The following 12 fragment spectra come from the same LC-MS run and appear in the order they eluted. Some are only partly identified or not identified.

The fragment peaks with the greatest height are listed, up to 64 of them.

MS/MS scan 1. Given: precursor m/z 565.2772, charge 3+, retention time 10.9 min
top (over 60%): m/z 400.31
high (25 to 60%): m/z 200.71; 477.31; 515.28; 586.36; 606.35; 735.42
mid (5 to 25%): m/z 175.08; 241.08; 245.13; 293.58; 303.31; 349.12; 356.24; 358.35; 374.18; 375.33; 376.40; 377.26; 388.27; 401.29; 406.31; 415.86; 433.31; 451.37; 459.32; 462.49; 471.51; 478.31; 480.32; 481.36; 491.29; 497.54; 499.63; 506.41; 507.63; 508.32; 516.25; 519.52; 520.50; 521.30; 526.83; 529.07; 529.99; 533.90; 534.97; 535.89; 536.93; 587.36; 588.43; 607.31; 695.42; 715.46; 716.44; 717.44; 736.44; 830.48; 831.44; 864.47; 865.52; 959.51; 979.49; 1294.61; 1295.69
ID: (itraq8)-DGAPSPM(ox)MPNEAR with an M+1 precursor
Reliability: likely, 70%
Not ruled out: (itraq8)-DGAPSPMM(ox)PNEAR with an M+1 precursor [unlikely, 15%]
The peaks do not settle the modification site.
Fragment matches for the first candidate: {"175.08": "y1", "375.33": "y3", "245.13": "y4++", "586.36": "y5", "293.58": "y5++", "864.47": "y7", "477.31": "b2", "459.32": "b2-H2O", "406.31": "b6-H2O++", "715.46": "b11-H2O++ or b5-NH3", "478.31": "b2 iso1", "587.36": "y5 iso1", "865.52": "y7 iso1"}

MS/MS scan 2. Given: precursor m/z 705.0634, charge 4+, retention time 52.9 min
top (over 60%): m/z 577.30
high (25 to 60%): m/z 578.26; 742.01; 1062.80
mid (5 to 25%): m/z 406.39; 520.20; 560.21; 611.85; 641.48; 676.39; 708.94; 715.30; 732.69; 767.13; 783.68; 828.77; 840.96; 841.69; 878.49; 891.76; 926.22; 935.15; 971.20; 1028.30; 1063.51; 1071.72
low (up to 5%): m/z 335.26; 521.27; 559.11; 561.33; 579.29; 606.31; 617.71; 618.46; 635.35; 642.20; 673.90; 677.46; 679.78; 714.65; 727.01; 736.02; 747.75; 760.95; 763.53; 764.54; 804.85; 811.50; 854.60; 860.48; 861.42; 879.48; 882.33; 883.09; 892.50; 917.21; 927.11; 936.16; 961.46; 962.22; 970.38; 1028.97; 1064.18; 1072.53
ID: (itraq8)-DW(diox)ESPYSHNLDTSADSVGNAC(cam)R
Reliability: likely, 75%
Fragment matches: {"335.26": "y2", "406.39": "y3", "520.20": "y4", "577.30": "y5", "676.39": "y6", "763.53": "y7", "878.49": "y8", "783.68": "b10++", "840.96": "b11++", "891.76": "b12++", "935.15": "b13++", "1028.30": "b15++", "1071.72": "b16++", "926.22": "b13-H2O++", "1062.80": "b16-H2O++", "521.27": "y4 iso1", "578.26": "y5 iso1", "677.46": "y6 iso1", "764.54": "y7 iso1", "879.48": "y8 iso1"}

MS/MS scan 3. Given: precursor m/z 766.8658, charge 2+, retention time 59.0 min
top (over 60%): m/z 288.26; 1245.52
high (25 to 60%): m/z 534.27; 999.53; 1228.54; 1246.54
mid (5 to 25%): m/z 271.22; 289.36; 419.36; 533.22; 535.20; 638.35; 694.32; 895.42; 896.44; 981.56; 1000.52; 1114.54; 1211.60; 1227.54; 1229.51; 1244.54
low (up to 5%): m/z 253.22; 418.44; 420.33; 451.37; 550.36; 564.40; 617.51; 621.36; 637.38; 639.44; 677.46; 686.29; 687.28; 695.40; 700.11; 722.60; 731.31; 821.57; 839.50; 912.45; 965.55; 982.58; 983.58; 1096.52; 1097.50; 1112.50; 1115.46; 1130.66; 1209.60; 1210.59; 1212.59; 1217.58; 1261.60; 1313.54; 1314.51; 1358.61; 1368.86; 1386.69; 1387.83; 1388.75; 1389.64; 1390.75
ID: (itraq8)-NDSW(diox)GSFDLR
Reliability: probable, 90%
Fragment matches: {"288.26": "y2", "550.36": "y4", "637.38": "y5", "694.32": "y6", "912.45": "y7", "999.53": "y8", "1114.54": "y9", "419.36": "b1", "534.27": "b2", "621.36": "b3", "839.50": "b4", "896.44": "b5", "983.58": "b6", "1130.66": "b7", "1245.52": "b8", "1358.61": "b9", "271.22": "y2-NH3", "533.22": "y4-NH3", "677.46": "y6-NH3", "895.42": "y7-NH3", "981.56": "y8-H2O", "1096.52": "y9-H2O", "1097.50": "y9-NH3", "965.55": "b6-H2O", "1112.50": "b7-H2O", "1227.54": "b8-H2O", "1228.54": "b8-NH3", "420.33": "b1 iso1", "535.20": "b2 iso1", "695.40": "y6 iso1", "982.58": "y8-H2O iso1", "1000.52": "y8 iso1", "1115.46": "y9 iso1", "1229.51": "b8-NH3 iso1", "1246.54": "b8 iso1"}

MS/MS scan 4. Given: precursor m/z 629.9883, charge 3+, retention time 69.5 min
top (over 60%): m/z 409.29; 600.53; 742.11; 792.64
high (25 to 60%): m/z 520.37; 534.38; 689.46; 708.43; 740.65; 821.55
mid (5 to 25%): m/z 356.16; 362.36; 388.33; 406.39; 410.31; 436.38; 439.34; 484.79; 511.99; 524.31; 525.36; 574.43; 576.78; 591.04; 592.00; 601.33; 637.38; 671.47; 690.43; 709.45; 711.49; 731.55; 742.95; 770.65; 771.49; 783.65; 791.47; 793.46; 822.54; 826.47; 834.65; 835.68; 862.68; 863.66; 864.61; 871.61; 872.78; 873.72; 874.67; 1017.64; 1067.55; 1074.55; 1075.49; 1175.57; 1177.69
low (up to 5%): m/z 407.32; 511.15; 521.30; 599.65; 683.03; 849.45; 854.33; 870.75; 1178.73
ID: (itraq8)-TPADC(cam)PVIAIDSFR with a sodium ion in place of a proton (+21.982 Da); the site is not settled
Reliability: probable, 90%
Fragment matches: {"409.29": "y3", "524.31": "y4", "637.38": "y5", "708.43": "y6", "821.55": "y7", "1017.64": "y9", "1177.69": "y10", "742.11": "y13++", "406.39": "b1", "574.43": "b3", "711.49": "b4", "436.38": "b5++", "484.79": "b6++", "1067.55": "b7", "534.38": "b7++", "591.04": "b8++", "683.03": "b10++", "740.65": "b11++", "731.55": "b11-H2O++", "407.32": "b1 iso1", "410.31": "y3 iso1", "709.45": "y6 iso1", "822.54": "y7 iso1", "1178.73": "y10 iso1"}

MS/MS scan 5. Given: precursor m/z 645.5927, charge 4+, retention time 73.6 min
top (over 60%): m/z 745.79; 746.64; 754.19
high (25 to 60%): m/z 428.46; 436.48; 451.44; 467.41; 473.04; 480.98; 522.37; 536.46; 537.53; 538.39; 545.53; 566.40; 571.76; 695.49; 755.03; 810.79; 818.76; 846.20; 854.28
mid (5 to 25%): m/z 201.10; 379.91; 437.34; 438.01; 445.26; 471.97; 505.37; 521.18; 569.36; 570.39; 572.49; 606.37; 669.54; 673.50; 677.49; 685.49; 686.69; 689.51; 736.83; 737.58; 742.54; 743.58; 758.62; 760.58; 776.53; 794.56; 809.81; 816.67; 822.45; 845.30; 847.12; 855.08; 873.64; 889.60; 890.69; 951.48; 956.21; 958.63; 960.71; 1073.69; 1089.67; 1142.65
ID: (itraq8)-SLP(ox)ASLAEPDFVM(ox)TDFAK(itraq8)
Reliability: possible, 50%
Not ruled out: (itraq8)-SLPASLAEP(ox)DFVM(ox)TDFAK(itraq8) [unlikely, 10%]
The peaks do not settle the modification site.
Fragment matches for the first candidate: {"451.44": "y1", "522.37": "y2", "669.54": "y3", "566.40": "y7++", "745.79": "y10++", "810.79": "y11++", "846.20": "y12++", "505.37": "b2", "689.51": "b4", "776.53": "b5", "889.60": "b6", "960.71": "b7", "1089.67": "b8", "956.21": "b15++", "890.69": "b6 iso1"}

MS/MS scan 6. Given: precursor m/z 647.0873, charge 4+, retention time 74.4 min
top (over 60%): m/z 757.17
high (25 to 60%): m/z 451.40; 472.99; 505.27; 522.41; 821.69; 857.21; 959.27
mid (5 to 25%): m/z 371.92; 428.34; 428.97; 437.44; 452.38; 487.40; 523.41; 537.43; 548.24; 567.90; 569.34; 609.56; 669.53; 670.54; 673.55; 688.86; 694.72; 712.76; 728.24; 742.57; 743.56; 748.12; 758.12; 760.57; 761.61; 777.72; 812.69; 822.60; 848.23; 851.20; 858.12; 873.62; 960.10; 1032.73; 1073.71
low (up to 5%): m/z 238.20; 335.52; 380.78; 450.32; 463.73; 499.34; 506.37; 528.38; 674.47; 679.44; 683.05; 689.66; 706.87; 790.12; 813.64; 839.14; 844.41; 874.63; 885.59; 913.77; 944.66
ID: (itraq8)-SLPASLAEPDFVM(ox)TDFAK(itraq8), carrying a sodium ion in place of a proton (+21.982 Da) at an undetermined site
Reliability: probable, 90%
Fragment matches: {"451.40": "y1", "522.41": "y2", "669.53": "y3", "885.59": "y5", "757.17": "y10++", "821.69": "y11++", "857.21": "y12++", "913.77": "y13++", "505.27": "b2", "673.55": "b4", "760.57": "b5", "873.62": "b6", "437.44": "b6++", "944.66": "b7", "472.99": "b7++", "1073.71": "b8", "537.43": "b8++", "777.72": "b12++", "851.20": "b13++", "959.27": "b15++", "748.12": "y10-H2O++", "812.69": "y11-H2O++", "487.40": "b2-H2O", "742.57": "b5-H2O", "452.38": "y1 iso1", "506.37": "b2 iso1", "523.41": "y2 iso1", "670.54": "y3 iso1", "674.47": "b4 iso1", "743.56": "b5-H2O iso1", "761.61": "b5 iso1", "874.63": "b6 iso1"}

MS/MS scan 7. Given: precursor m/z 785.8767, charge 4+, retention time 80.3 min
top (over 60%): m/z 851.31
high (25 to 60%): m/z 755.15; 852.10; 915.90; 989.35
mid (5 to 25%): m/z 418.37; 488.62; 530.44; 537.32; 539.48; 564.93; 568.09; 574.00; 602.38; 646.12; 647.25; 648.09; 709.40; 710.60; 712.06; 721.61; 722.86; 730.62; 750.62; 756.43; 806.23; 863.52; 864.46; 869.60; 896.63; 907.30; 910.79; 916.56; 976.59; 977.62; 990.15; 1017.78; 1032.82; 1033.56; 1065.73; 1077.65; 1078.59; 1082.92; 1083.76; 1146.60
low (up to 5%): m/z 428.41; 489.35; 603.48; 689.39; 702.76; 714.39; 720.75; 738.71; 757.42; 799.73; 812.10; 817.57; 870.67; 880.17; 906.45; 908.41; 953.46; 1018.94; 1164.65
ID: (itraq8)-IC(cam)DP(ox)GLTSFEPEALGNLVEGM(ox)DFHR
Reliability: possible, 60%
Fragment matches: {"907.30": "y7", "851.31": "y15++", "915.90": "y16++", "989.35": "y17++", "1032.82": "y18++", "1082.92": "y19++", "418.37": "b1", "806.23": "b4", "863.52": "b5", "976.59": "b6", "1077.65": "b7", "1164.65": "b8", "1146.60": "b8-H2O", "864.46": "b5 iso1", "908.41": "y7 iso1", "977.62": "b6 iso1"}

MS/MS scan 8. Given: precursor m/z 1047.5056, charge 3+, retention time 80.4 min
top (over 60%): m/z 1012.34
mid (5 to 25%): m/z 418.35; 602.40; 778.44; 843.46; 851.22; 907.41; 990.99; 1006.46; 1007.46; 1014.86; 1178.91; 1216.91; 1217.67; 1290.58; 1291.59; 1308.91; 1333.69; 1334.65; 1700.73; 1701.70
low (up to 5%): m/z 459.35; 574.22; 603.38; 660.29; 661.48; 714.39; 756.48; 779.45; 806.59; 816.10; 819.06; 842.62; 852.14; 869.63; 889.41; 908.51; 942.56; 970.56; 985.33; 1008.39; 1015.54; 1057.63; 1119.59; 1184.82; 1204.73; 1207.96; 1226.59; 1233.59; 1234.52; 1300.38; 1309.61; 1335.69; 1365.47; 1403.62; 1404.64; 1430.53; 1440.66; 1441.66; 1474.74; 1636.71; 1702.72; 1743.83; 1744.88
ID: (itraq8)-IC(cam)DP(ox)GLTSFEPEALGNLVEGM(ox)DFHR
Reliability: likely, 65%
Fragment matches: {"459.35": "y3", "574.22": "y4", "907.41": "y7", "1006.46": "y8", "1119.59": "y9", "1233.59": "y10", "1290.58": "y11", "1403.62": "y12", "1474.74": "y13", "1700.73": "y15", "851.22": "y15++", "418.35": "b1", "1440.66": "b10", "869.63": "b13++", "889.41": "y7-H2O", "778.44": "y6 or a4", "908.51": "y7 iso1", "1007.46": "y8 iso1", "1234.52": "y10 iso1", "1291.59": "y11 iso1", "1404.64": "y12 iso1", "1441.66": "b10 iso1", "1701.70": "y15 iso1"}

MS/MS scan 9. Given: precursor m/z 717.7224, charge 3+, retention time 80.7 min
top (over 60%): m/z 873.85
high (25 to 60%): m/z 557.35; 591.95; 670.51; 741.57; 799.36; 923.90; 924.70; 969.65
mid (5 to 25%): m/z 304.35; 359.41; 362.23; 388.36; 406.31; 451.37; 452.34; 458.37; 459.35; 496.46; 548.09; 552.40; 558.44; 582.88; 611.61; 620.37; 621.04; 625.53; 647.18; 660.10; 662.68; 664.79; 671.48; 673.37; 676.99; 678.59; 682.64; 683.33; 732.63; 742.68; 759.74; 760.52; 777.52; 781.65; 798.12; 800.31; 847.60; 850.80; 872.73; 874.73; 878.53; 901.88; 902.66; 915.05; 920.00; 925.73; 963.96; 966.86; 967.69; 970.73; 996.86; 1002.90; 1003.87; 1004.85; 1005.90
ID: (itraq8)-TPQEAITDGLEIVVSPR with a sodium ion in place of a proton (+21.982 Da) (unlocalised)
Reliability: probable, 90%
Fragment matches: {"359.41": "y3", "458.37": "y4", "557.35": "y5", "670.51": "y6", "799.36": "y7", "969.65": "y9", "873.85": "y16++", "406.31": "b1", "591.95": "b8++", "620.37": "b9++", "676.99": "b10++", "741.57": "b11++", "798.12": "b12++", "847.60": "b13++", "582.88": "b8-H2O++", "611.61": "b9-H2O++", "558.44": "y5 iso1", "671.48": "y6 iso1", "800.31": "y7 iso1", "970.73": "y9 iso1"}

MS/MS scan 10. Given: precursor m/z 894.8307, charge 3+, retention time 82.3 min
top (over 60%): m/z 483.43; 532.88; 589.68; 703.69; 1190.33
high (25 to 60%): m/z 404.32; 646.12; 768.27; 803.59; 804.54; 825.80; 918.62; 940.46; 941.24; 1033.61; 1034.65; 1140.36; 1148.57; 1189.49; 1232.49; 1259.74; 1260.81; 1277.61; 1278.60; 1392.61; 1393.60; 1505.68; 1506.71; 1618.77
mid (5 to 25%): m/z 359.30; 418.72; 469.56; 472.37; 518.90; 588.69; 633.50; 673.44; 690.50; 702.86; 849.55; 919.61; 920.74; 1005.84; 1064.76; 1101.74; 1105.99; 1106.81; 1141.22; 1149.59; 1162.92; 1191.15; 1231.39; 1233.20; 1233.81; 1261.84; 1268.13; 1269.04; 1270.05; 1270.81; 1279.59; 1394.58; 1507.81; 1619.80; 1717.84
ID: (itraq8)-VK(itraq8)EVLLDEDDDLW(diox)IALR
Reliability: probable, 90%
Fragment matches: {"359.30": "y3", "472.37": "y4", "690.50": "y5", "803.59": "y6", "918.62": "y7", "1033.61": "y8", "1148.57": "y9", "1277.61": "y10", "1392.61": "y11", "1505.68": "y12", "1618.77": "y13", "1717.84": "y14", "1140.36": "y16++", "404.32": "b1", "418.72": "b2++", "483.43": "b3++", "1064.76": "b4", "532.88": "b4++", "589.68": "b5++", "646.12": "b6++", "703.69": "b7++", "768.27": "b8++", "825.80": "b9++", "940.46": "b11++", "1105.99": "b13++", "1162.92": "b14++", "673.44": "y5-NH3", "804.54": "y6 iso1", "919.61": "y7 iso1", "1034.65": "y8 iso1", "1149.59": "y9 iso1", "1278.60": "y10 iso1", "1393.60": "y11 iso1", "1506.71": "y12 iso1", "1619.80": "y13 iso1"}

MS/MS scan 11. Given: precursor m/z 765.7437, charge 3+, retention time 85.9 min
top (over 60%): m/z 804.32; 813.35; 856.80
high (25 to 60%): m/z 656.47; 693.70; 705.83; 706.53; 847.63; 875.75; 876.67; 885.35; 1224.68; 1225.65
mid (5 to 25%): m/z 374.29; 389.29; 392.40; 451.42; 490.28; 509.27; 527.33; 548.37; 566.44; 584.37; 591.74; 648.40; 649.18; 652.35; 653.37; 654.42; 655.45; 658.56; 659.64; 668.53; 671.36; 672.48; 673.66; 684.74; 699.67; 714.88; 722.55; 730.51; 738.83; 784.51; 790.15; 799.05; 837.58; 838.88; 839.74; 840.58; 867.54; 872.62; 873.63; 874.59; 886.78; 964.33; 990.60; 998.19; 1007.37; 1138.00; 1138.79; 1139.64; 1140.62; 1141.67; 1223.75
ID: (itraq8)-ALVAIGTHDLDTLSGPFTY
Reliability: confident, 99%
Fragment matches: {"527.33": "y4", "584.37": "y5", "671.36": "y6", "784.51": "y7", "659.64": "b4", "648.40": "b10++", "705.83": "b11++", "813.35": "b13++", "856.80": "b14++", "1007.37": "b17++", "509.27": "y4-H2O", "653.37": "y6-H2O", "847.63": "b14-H2O++", "885.35": "y8 or b15++"}

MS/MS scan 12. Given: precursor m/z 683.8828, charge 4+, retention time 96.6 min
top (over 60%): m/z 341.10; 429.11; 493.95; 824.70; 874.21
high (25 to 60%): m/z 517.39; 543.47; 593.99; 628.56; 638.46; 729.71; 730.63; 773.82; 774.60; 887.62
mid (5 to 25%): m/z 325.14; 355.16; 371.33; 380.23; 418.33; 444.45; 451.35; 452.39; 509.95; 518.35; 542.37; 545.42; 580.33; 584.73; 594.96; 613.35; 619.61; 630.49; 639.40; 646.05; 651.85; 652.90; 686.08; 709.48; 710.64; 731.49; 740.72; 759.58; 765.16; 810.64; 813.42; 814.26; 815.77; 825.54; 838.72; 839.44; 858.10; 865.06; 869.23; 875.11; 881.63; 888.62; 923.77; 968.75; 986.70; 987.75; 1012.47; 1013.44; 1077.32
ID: (itraq8)-LVLEQVVTSIASVADTAEEK(itraq8) with a sodium ion in place of a proton (+21.982 Da) (unlocalised)
Reliability: probable, 90%
Fragment matches: {"451.35": "y1", "580.33": "y2", "709.48": "y3", "881.63": "y5", "509.95": "y6++", "545.42": "y7++", "638.46": "y9++", "730.63": "y11++", "773.82": "y12++", "824.70": "y13++", "874.21": "y14++", "923.77": "y15++", "418.33": "b1", "517.39": "b2", "630.49": "b3", "759.58": "b4", "887.62": "b5", "444.45": "b5++", "986.70": "b6", "493.95": "b6++", "543.47": "b7++", "729.71": "b11++", "858.10": "b14++", "1077.32": "b18++", "865.06": "y14-H2O++", "452.39": "y1 iso1", "518.35": "b2 iso1", "710.64": "y3 iso1", "888.62": "b5 iso1"}

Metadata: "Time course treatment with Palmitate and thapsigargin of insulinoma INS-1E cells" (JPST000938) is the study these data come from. The specimen is from Rattus rattus. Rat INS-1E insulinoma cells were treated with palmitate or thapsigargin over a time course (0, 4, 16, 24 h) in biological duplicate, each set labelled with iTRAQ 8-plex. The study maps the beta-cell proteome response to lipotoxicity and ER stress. The enzyme used for digestion was trypsin. MS/MS on LTQ Orbitrap Velos, fragmentation by CID. Fragment m/z values are accurate only to about 0.5.